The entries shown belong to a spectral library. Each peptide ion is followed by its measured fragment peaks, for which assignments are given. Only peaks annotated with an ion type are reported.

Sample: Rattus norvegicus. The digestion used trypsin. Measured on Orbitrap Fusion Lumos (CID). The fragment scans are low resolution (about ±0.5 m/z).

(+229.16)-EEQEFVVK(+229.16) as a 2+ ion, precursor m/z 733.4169
(331.19 10) <a1> / (359.23 28) <b1> / (376.24 69) <y1> / (460.27 13) <a2> / (475.30 65) <y2> / (488.19 51) <b2> / (574.34 37) <y3> / (616.34 36) <b3>
(717.38 15) <a4> / (721.48 60) <y4> / (724.61 82) <parent-18(2+)> / (745.34 47) <b4> / (850.54 30) <y5> / (892.40 65) <b5> / (961.53 14) <y6-17> / (978.57 41) <y6>
(991.51 82) <b6> / (1089.63 14) <y7-18> / (1090.52 100) <b7> / (1107.66 43) <y7> / (1108.54 17) <y7+i>
Confidence in the match: 99%

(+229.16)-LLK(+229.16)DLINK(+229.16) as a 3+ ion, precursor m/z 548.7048
(376.27 17) <y1> / (464.77 100) <b4(2+)> / (490.27 20) <y2> / (521.51 39) <b5(2+)> / (542.99 31) <parent-18(3+)> / (577.94 13) <b6(2+)> / (603.36 15) <y3> / (651.74 22) <y7(2+)>
(716.45 42) <y4> / (717.43 18) <y4+i>
Confidence in the match: 98%